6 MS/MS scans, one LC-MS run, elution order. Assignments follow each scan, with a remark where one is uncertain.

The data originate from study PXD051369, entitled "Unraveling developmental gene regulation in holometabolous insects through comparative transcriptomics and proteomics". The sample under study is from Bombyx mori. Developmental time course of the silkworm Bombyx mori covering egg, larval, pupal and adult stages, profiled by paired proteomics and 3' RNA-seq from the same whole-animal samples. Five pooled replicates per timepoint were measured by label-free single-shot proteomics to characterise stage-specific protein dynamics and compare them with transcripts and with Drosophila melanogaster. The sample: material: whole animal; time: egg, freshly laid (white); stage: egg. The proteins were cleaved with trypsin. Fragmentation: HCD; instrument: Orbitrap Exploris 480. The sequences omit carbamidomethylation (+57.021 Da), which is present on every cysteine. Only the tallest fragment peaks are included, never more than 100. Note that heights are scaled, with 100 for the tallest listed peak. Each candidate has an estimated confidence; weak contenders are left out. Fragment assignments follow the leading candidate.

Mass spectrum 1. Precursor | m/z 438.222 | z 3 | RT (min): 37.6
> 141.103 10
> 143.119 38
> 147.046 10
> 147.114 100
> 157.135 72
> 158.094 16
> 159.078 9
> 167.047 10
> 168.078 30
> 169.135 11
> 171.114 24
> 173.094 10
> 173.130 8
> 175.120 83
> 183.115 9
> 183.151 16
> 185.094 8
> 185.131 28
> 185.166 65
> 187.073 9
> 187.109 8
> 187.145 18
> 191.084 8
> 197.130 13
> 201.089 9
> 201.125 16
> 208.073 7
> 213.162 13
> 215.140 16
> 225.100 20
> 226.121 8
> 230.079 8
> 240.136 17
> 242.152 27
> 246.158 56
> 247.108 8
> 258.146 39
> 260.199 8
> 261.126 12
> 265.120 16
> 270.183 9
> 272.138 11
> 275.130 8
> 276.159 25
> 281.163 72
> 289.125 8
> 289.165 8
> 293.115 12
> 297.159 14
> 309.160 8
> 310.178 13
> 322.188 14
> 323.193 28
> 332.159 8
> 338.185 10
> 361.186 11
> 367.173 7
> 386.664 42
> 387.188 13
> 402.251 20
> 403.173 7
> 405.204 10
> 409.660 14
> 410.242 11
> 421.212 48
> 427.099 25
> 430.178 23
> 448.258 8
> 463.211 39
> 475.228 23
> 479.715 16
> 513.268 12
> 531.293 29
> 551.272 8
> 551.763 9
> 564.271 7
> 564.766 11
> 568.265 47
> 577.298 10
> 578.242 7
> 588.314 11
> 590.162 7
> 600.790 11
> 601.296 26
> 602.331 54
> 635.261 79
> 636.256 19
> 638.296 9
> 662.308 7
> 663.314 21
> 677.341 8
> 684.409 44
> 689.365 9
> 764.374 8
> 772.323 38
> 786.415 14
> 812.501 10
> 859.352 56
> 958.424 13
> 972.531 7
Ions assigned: 175.120 y1, 246.158 y2, 463.211 y4, 578.242 y5, 635.261 y6, 772.323 y7, 386.664 y7++, 859.352 y8, 430.178 y8++, 958.424 y9, 479.715 y9++, 564.766 y11++, 185.131 b2, 242.152 b3, 158.094 y1-NH3, 157.135 a2, 230.079 int. GDG, 270.183 int. GIV
Top hit: LAGIVSHGDGCAR [0.99]
Share of listed intensity explained: 30%; Bond coverage: 10 of 12; Neutral mass: 1311.644 Da; Peptide ends: one end was not made by the enzyme

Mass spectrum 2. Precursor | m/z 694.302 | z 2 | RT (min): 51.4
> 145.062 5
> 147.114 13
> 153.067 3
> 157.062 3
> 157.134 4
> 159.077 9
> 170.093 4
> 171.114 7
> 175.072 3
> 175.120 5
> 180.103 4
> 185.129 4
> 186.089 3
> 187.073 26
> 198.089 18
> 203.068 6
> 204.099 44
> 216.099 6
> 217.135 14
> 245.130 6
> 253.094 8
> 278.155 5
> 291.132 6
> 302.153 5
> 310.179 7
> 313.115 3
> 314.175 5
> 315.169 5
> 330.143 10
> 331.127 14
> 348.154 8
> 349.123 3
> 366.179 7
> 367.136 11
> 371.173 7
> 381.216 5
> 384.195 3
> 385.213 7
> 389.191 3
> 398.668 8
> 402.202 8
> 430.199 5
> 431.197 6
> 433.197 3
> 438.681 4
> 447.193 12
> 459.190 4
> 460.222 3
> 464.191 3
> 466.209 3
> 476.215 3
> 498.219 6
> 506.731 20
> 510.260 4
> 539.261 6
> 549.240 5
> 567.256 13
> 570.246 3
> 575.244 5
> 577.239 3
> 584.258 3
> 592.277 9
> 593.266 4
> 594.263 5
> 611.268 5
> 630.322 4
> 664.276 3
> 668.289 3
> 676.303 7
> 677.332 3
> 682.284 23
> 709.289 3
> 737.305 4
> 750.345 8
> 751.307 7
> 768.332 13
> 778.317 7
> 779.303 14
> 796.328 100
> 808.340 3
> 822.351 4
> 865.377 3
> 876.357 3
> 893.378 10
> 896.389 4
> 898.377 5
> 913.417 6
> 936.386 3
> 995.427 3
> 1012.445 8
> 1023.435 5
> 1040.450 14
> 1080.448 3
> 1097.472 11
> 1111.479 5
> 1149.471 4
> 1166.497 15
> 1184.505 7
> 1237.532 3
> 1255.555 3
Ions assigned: 204.099 y2, 291.132 y3, 348.154 y4, 592.277 y6, 593.266 y11++, 203.068 b2, 331.127 b3, 430.199 b4, 567.256 b5, 682.284 b6, 796.328 b7, 398.668 b7++, 893.378 b8, 447.193 b8++, 1040.450 b9, 1097.472 b10, 549.240 b10++, 1184.505 b11, 186.089 y2-H2O, 187.073 y2-NH3, 330.143 y4-H2O, 313.115 b3-H2O, 664.276 b6-H2O, 778.317 b7-H2O, 779.303 b7-NH3, 876.357 b8-NH3, 438.681 b8-NH3++, 1080.448 b10-NH3, 1166.497 b11-H2O, 1237.532 b12-H2O, 175.072 a2, 402.202 a4, 539.261 a5, 768.332 a7, 145.062 int. GS, 159.077 int. SA, 198.089 int. GSA-H2O, 216.099 int. GSA, 217.135 int. PF-CO, 245.130 int. PF, 253.094 int. HD, 302.153 int. PFG, 367.136 int. HDN, 460.222 int. PFGSA, 464.191 int. HDNP, 466.209 int. VHDN
Top hit: SDQVHDNPFGSAN [0.75]
Neutral mass: 1386.589 Da

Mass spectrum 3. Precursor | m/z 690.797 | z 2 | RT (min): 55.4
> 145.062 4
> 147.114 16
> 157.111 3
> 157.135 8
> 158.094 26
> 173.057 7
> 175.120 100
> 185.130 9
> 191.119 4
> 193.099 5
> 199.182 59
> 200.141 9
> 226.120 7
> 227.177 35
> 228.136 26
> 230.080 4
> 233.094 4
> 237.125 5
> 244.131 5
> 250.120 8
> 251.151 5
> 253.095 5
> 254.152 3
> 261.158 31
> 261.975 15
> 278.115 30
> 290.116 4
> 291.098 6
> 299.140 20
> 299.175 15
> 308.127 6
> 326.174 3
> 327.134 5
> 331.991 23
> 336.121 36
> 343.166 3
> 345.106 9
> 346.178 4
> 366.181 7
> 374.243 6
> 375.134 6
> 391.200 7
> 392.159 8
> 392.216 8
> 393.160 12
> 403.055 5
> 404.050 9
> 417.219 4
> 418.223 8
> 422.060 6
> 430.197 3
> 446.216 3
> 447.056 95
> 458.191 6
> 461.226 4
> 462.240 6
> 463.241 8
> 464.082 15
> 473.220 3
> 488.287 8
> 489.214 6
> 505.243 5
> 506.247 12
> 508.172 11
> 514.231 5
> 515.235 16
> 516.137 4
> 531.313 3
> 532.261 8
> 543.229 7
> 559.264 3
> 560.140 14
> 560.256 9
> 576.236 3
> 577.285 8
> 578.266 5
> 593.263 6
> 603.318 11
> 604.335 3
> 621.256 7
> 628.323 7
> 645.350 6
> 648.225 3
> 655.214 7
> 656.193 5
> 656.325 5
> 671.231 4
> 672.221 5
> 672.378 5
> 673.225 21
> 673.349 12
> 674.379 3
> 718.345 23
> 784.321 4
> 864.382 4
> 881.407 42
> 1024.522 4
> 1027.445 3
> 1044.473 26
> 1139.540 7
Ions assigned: 147.114 y1, 261.158 y2, 374.243 y3, 488.287 y4, 603.318 y5, 718.345 y6, 881.407 y7, 1044.473 y8, 173.057 b2, 336.121 b3, 244.131 y2-NH3, 864.382 y7-NH3, 1027.445 y8-NH3, 514.231 y8-NH3++, 145.062 a2, 308.127 a3, 343.166 int. DNI, 345.106 int. DDN, 458.191 int. DDNI, 508.172 int. YDDN
Top hit: DGYYYDDNINK picked at isotope +1 [0.99]
Share of listed intensity explained: 23%; Bond coverage: 9 of 10; Neutral mass: 1379.579 Da (M+1 peak)

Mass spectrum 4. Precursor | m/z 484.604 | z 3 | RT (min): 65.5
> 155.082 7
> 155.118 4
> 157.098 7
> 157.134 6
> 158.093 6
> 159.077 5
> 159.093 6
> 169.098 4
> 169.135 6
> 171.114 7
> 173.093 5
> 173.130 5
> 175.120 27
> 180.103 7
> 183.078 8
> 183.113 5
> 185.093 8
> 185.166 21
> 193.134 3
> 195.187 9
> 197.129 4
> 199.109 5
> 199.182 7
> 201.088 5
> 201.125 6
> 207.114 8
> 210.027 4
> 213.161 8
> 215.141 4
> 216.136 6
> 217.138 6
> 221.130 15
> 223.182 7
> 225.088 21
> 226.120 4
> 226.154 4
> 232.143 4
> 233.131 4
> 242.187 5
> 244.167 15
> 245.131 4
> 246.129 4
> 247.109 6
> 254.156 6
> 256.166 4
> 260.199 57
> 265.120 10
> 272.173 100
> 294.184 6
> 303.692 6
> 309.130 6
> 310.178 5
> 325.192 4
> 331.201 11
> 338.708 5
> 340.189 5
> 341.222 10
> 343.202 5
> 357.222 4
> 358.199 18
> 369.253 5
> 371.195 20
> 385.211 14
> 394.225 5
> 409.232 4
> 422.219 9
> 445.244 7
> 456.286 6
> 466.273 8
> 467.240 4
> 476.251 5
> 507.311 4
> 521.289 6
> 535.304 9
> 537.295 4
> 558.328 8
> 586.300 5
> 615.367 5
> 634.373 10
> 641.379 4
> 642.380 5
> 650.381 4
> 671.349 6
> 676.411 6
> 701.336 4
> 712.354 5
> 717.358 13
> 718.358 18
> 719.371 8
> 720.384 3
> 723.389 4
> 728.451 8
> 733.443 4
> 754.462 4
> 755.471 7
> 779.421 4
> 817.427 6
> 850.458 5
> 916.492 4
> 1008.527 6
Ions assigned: 244.167 y2, 331.201 y3, 445.244 y4, 558.328 y5, 718.358 y6, 817.427 y7, 916.492 y8, 171.114 b2, 422.219 b4, 535.304 b5, 634.373 b6, 733.443 b7, 157.098 y3-H2O++, 701.336 y6-NH3, 394.225 a4, 507.311 a5
Top hit: LGNHLVVCLNSPK picked at isotope +1 [0.90]
Share of listed intensity explained: 15%; Bond coverage: 9 of 12; Neutral mass: 1450.790 Da (M+1 peak)

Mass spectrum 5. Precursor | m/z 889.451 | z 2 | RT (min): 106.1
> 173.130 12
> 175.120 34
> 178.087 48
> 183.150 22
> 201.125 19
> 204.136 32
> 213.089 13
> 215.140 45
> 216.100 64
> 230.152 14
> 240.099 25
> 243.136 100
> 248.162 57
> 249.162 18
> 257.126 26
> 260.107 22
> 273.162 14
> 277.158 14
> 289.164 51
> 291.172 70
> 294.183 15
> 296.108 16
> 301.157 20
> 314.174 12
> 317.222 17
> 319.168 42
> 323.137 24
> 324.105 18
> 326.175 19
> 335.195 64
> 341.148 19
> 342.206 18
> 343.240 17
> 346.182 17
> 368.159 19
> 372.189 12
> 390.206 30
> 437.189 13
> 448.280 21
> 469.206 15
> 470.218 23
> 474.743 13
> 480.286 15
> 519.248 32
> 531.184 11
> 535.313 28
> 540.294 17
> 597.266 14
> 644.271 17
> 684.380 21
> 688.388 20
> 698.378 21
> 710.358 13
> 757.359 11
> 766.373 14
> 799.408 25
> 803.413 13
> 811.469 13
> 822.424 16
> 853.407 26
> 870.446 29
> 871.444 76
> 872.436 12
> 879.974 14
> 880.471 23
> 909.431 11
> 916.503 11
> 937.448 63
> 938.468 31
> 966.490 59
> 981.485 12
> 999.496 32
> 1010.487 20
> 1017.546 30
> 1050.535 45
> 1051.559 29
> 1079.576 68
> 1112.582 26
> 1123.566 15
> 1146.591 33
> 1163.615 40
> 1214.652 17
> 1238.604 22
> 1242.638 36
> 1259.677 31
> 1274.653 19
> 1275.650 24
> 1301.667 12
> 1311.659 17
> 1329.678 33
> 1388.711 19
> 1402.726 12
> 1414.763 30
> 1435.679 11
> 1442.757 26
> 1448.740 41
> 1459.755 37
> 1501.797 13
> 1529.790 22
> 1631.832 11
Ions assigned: 175.120 y1, 909.431 y7, 1010.487 y8, 1123.566 y9, 1238.604 y10, 1448.740 y12, 540.294 b5, 1311.659 b12, 981.485 b9-NH3
Top hit: TN[Deamidated]LPIDLTEAEIEYR [0.30] or TNLPIDLTEAEIEYR picked at isotope +1 [0.05]
Neutral mass: 1776.887 Da

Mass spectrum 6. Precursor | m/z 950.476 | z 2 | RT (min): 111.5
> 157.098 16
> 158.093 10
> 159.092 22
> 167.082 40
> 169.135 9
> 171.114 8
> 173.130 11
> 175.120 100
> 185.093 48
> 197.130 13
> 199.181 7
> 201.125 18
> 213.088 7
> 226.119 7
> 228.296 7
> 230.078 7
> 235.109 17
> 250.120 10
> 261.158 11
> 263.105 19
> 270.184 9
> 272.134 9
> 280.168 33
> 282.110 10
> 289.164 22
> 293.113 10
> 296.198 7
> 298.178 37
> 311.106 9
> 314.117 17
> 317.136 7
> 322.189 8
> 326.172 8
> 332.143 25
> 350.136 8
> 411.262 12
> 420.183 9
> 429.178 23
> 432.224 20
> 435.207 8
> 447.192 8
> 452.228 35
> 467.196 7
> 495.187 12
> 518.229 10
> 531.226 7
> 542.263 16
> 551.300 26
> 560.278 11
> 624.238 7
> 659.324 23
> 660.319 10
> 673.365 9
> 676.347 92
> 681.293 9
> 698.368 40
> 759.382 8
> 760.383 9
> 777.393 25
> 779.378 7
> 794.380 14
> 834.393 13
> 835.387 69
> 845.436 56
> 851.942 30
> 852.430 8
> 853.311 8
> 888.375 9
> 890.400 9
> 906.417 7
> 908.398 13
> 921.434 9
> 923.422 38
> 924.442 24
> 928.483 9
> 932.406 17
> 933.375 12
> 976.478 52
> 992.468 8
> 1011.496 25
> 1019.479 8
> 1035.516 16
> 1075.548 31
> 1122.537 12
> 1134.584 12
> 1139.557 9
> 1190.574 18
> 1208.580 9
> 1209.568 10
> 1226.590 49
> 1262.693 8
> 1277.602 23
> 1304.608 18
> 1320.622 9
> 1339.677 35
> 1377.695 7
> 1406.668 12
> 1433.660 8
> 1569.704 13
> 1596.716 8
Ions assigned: 261.158 y2, 432.224 y4, 676.347 y6, 777.393 y7, 1011.496 y9, 1139.557 y10, 1226.590 y11, 1339.677 y12, 263.105 b2, 447.192 b4, 560.278 b5, 673.365 b6, 760.383 b7, 659.324 y6-NH3, 759.382 y7-H2O, 1208.580 y11-H2O, 1209.568 y11-NH3, 429.178 b4-H2O, 542.263 b5-H2O, 235.109 a2, 280.168 int. PSI-H2O, 298.178 int. PSI, 411.262 int. PSIL
Top hit: FDPSILSQSFTPFGNNK picked at isotope +1 [0.99]
Share of listed intensity explained: 28%; Bond coverage: 10 of 16; Neutral mass: 1898.937 Da (M+1 peak)